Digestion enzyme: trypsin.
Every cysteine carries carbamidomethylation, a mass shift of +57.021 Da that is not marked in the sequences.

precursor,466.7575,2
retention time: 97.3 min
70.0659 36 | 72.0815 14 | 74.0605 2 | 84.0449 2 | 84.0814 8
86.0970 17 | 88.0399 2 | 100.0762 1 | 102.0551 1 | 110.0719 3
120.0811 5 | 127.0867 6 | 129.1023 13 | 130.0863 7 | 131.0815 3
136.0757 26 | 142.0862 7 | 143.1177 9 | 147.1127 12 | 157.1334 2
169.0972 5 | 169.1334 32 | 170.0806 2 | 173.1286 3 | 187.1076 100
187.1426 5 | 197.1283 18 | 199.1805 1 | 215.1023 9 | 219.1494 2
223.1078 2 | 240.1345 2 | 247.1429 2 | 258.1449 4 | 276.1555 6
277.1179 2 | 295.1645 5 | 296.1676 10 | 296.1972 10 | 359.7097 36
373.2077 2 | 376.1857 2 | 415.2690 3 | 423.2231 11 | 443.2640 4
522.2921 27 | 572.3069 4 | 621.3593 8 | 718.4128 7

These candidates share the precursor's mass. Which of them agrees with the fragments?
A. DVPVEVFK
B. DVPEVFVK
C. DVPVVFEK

Selected: C, DVPVVFEK.

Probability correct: 99%
Peak assignments: 187.1076 = a2 | 359.7097 = y6²⁺ | 70.0659 = immonium P | 169.1334 = int VP-CO | 522.2921 = y4 | 197.1283 = int VP | 72.0815 = immonium V | 129.1023 = y1-H2O | 147.1127 = y1 | 423.2231 = y3 | 296.1972 = int VPV | 215.1023 = b2 | 621.3593 = y5 | 84.0814 = immonium K-NH3 | 718.4128 = y6 | 130.0863 = y1-NH3 | 276.1555 = y2 | 120.0811 = immonium F | 443.2640 = int PVVF | 572.3069 = int PVVFE | 258.1449 = y2-H2O | 247.1429 = int VF | 84.0449 = immonium E-H2O | 88.0399 = a1 | 219.1494 = int VF-CO | 376.1857 = int VFE | 277.1179 = int FE | 102.0551 = immonium E